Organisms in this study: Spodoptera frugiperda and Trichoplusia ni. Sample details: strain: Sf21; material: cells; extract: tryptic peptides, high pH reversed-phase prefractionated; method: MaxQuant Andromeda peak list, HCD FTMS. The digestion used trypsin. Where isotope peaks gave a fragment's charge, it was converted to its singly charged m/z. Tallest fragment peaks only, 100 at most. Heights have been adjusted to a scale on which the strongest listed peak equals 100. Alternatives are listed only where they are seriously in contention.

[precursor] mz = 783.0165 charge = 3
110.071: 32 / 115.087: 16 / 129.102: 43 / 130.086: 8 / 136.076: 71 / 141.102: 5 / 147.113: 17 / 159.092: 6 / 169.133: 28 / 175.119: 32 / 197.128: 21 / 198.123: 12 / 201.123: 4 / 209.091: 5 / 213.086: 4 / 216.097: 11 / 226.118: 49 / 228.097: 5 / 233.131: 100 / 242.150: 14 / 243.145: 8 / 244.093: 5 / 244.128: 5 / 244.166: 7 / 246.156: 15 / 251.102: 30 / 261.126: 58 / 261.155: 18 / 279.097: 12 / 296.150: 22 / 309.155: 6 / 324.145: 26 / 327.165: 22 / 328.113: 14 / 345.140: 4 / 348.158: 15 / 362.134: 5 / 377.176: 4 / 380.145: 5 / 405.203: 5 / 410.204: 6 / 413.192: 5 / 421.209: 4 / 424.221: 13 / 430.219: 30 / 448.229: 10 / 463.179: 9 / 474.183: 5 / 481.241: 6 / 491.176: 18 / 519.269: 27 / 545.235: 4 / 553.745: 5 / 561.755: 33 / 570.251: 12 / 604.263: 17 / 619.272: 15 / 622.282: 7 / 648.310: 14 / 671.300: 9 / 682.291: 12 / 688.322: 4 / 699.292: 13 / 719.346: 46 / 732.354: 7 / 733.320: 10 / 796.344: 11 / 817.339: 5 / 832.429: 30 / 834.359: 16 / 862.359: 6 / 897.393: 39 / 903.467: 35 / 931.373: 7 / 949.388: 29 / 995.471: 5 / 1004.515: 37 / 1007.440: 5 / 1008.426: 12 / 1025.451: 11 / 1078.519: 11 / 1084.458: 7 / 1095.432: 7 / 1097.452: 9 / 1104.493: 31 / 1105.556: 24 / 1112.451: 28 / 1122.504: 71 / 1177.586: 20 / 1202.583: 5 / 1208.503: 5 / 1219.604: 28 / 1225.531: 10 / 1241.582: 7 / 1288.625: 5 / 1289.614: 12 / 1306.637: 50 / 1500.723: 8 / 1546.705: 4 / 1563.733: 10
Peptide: DYTNKPDDYIPQTNEEYNK (99%)
Mods: none
Monoisotopic mass: 2346.0288 Da
Error: -0.5 ppm
Intensity explained: 40%
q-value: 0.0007
Stretches of unproven order: D1-Y2, N4-K5, P6-D7, N14-E16
Assigned peaks:
147.11  y1
261.16  y2
424.22  y3
796.34  y6
897.39  y7
1025.45  y8
1122.50  y9
561.76  y9++
279.10  b2
380.15  b3
622.28  b5
834.36  b7
949.39  b8
1112.45  b9
1225.53  b10
129.10  y1-H2O
130.09  y1-NH3
243.15  y2-H2O
244.13  y2-NH3
1007.44  y8-H2O
1008.43  y8-NH3
1104.49  y9-H2O
362.13  b3-H2O
817.34  b7-NH3
931.37  b8-H2O
1095.43  b9-NH3
1208.50  b10-NH3
251.10  a2
1084.46  a9
309.16  internal PQT-H2O
327.17  internal PQT
328.11  internal PDD
345.14  internal TNE
474.18  internal TNEE
491.18  internal PDDY
570.25  internal PQTNE
604.26  internal PDDYI
699.29  internal PQTNEE
136.08  immonium Y